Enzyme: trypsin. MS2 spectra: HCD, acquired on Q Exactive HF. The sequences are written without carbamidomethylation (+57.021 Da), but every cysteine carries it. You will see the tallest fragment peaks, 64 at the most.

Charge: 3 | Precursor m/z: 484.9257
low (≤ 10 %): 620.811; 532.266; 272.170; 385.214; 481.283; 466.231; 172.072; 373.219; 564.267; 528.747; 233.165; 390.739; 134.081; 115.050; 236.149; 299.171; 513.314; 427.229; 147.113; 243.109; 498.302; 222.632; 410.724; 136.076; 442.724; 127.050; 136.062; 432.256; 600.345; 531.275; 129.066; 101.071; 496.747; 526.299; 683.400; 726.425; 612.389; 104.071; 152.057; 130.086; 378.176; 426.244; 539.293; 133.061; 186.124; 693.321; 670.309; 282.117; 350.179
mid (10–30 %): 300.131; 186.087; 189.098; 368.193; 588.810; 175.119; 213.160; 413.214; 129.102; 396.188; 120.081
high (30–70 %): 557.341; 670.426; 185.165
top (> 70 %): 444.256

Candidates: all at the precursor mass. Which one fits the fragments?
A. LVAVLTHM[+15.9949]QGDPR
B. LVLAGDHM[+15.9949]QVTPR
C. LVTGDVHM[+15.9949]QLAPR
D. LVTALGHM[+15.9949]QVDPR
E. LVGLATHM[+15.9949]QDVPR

Option B. Matched b and y ions stand at 4 for A, 9 for B, 4 for C, 4 for D and 5 for E.

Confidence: near certain
Peak assignments: 101.071: Imm-Q; 175.119: y1; 185.165: a2; 213.160: b2; 272.170: y2; 373.219: y3; 410.724: y7-CH4SO^2+; 442.724: y7^2+; 496.747: y9-CH4SO^2+; 528.747: y9^2+; 532.266: b10-NH3^2+; 564.267: y10^2+; 588.810: y11-CH4SO^2+; 600.345: y5; 620.811: y11^2+
Likely interfering peptide: GGGQIIPTAR [z=2] - 115.050: b2; 172.072: b3; 300.131: b4; 413.214: b5; 444.256: y4; 526.299: b6; 557.341: y5; 670.426: y6